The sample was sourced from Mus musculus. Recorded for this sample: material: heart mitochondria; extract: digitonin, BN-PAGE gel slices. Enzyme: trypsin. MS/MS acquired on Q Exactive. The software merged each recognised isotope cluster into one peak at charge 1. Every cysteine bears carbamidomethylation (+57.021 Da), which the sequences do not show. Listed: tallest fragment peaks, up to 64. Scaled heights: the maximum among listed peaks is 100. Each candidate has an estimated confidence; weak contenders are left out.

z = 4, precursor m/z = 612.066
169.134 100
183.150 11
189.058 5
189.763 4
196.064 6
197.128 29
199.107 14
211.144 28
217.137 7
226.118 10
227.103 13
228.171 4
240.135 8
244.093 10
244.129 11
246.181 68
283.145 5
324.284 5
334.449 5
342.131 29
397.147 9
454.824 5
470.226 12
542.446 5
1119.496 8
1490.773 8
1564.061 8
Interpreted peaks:
246.181  y2
1119.496  y9
211.144  b2
228.171  y2-H2O
183.150  a2
342.131  internal-PED
470.226  internal-PEDK
Leading candidate: IPVPEDKYTALVDQEEKEDVK
Confidence: 0.60
Close rivals: anything else (prob. 0.40)